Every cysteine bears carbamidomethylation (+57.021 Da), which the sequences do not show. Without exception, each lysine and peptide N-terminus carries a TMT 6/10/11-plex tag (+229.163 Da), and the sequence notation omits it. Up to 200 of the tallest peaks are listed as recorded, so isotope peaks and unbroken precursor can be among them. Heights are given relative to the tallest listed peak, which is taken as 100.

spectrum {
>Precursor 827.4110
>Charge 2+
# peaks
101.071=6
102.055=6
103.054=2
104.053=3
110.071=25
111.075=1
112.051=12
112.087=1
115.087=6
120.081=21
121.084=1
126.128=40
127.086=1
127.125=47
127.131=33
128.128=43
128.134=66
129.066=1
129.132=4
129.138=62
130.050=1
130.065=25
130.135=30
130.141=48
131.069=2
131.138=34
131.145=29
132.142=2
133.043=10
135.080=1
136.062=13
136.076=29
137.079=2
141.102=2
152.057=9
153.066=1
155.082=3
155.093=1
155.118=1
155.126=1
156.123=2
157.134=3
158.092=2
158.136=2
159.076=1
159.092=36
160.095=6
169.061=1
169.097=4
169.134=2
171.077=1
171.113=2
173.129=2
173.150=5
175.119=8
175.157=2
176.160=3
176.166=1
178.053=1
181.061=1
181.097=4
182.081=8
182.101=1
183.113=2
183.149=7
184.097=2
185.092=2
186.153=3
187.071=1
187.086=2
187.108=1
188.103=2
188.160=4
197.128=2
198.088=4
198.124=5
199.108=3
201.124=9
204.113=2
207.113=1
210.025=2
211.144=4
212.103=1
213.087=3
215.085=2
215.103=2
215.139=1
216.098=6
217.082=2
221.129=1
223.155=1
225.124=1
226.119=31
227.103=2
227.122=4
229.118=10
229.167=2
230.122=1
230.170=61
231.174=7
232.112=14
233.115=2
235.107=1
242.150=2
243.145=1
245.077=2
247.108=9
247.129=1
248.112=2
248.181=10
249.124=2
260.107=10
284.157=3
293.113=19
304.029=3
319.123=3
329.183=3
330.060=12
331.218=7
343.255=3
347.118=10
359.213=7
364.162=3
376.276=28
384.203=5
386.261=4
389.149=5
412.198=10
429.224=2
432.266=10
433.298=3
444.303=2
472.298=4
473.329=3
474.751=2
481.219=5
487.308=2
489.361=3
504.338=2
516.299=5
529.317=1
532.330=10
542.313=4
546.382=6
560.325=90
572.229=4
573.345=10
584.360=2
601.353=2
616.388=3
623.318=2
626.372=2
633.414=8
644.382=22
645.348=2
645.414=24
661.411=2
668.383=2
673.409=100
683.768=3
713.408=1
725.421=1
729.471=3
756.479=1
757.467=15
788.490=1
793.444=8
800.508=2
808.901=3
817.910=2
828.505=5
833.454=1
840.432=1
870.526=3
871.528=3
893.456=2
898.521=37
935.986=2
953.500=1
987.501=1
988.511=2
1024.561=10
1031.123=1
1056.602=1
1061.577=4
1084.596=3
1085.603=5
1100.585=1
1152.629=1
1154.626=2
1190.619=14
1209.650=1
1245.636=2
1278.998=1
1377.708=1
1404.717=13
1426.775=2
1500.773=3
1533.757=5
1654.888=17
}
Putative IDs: {"TTQIPQWCVEY": "99%"}
Mods: only the fixed ones
Error: +0.2 ppm
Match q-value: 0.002
Protein match: ATP-dependent RNA helicase DHX15 (DHX15, O43143)
Protein's organism: Homo sapiens
Neutral mass: 1652.807 Da
Cleavage: one end was not made by the enzyme
Residues the ladder does not order: P5-Q6, C8-E10
Matched peaks:
| m/z | ion |
|---|---|
| 101.071 | imm Q |
| 102.055 | imm E |
| 126.128 | tag reporter |
| 127.125 | tag reporter |
| 127.131 | tag reporter |
| 128.128 | tag reporter |
| 128.134 | tag reporter |
| 129.132 | tag reporter |
| 129.138 | tag reporter |
| 130.135 | tag reporter |
| 130.141 | tag reporter |
| 131.138 | tag reporter |
| 131.145 | tag reporter |
| 132.142 | tag reporter iso1 |
| 133.043 | imm C(cam) |
| 136.076 | imm Y |
| 137.079 | imm Y iso1 |
| 159.092 | imm W |
| 160.095 | imm W iso1 |
| 182.081 | y1 |
| 230.170 | tag ion |
| 231.174 | tag ion iso1 |
| 293.113 | y2-H2O |
| 331.218 | b1 |
| 389.149 | internal CVE |
| 412.198 | internal PQW |
| 432.266 | b2 |
| 532.330 | a3 |
| 542.313 | b3-H2O |
| 560.325 | b3 |
| 572.229 | internal PQWC |
| 645.414 | a4 |
| 673.409 | b4 |
| 870.526 | a6 |
| 871.528 | a6 iso1 |
| 898.521 | b6 |
| 1056.602 | a7 |
| 1084.596 | b7 |

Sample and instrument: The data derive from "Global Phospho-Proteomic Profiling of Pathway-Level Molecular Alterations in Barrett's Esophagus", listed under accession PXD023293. Organism(s): Homo sapiens. Sample details: material: esophageal biopsy; multiplexed: Barrett's esophagus, paired adjacent normal and non-Barrett's control biopsies. Proteolysis: trypsin. Instrument of acquisition: Q Exactive HF-X. The peak lists were processed by MaxQuant, which moves fragments of known charge to their 1+ m/z.